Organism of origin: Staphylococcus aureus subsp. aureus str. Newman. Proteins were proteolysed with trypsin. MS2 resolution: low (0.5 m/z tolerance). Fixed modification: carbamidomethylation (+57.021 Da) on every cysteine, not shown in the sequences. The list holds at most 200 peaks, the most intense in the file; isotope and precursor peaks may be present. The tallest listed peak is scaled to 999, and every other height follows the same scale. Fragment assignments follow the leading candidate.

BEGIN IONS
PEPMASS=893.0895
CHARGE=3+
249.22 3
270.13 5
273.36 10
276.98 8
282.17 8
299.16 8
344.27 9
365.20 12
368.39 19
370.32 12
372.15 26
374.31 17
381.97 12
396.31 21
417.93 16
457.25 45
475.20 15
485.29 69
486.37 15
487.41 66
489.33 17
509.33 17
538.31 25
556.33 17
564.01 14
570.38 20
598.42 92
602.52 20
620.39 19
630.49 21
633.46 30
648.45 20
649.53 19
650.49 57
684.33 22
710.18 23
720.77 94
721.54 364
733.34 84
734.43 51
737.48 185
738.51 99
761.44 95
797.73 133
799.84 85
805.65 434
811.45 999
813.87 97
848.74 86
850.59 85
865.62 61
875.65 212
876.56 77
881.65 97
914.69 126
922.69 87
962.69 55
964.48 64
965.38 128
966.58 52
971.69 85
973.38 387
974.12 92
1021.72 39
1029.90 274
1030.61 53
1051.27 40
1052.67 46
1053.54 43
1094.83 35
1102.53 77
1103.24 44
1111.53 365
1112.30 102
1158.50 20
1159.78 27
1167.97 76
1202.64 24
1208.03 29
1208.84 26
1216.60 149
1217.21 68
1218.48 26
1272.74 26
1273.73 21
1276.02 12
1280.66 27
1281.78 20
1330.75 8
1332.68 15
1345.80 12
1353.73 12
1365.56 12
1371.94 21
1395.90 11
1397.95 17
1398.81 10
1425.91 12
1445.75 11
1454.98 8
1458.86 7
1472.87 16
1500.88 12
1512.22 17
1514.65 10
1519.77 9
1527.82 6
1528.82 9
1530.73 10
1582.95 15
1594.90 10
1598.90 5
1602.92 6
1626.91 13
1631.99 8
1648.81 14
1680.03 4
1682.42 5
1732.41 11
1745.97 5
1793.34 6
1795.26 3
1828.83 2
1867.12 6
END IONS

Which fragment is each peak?
y4+ (487.41) | y5+ +Y (650.49) | y6+ +S (737.48) | y7+ +I (850.59) | y8+ +D (965.38) | y9+ +S (1052.67) | y11+ +NN (1280.66) | y14++ +PTD (797.73) | y15++ +K[+8.0142] (865.62) | y16++ +N (922.69) | y17++ +T (973.38) | y18++ +I (1029.90) | y20++ +IY (1167.97) | y21+++ +P (811.45) | b4+ (457.25) | b6+ +YI (733.34) | b14++ (813.87) | b16++ +SD (914.69) | y22-H2O++ (1272.74) | b6+ M+1 (734.43) | y6+ M+1 (738.51) | y8+ M+1 (966.58) | y11+ M+1 (1281.78)

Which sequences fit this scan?
DMPIYITNK[+8.0142]PTDNNSDISYSTNR[+10.0083]
Posterior probability: 99%

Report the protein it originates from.
Virulence-related phage protein (NWMN_2615, A0A0H3KRX1), residues 13 to 35.

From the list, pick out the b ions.
b4, b6, b14 and b16.